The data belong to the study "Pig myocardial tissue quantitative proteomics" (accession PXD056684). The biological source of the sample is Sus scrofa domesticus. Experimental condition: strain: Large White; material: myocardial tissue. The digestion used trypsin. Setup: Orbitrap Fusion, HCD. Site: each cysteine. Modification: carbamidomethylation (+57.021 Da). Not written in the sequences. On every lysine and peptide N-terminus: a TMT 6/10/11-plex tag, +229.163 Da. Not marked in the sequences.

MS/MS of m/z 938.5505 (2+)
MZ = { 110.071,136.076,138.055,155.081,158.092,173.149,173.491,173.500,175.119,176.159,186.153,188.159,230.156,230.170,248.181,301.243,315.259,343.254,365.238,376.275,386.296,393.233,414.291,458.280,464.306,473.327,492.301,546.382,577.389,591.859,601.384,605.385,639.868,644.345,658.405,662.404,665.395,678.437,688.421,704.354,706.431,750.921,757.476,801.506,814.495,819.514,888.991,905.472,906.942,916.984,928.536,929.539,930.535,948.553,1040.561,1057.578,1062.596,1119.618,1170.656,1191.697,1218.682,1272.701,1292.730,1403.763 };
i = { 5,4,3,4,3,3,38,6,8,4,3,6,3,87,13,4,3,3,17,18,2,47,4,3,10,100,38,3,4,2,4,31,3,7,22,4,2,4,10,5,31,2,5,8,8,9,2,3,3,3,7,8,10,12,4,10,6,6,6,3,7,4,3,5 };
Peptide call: YVLTIENGVGQPK
Est. probability: 99%
Runners-up: none in contention
Error: -0.4 ppm
Bonds covered: 12 of 12
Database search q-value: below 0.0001
Measured neutral mass: 1875.086 Da
Assigned peaks:
136.076,Imm-Y
230.170,whole tag
365.238,a1
376.275,y1
393.233,b1
464.306,a2
473.327,y2
492.301,b2
577.389,a3
601.384,y3
605.385,b3
658.405,y4
678.437,a4
688.421,b4-H2O
706.431,b4
757.476,y5
801.506,b5-H2O
814.495,y6
819.514,b5
928.536,y7
929.539,precursor-H2O²⁺
930.535,b6-H2O
948.553,b6
1040.561,y8-NH3
1057.578,y8
1062.596,b7
1119.618,b8
1170.656,y9
1218.682,b9
1403.763,b11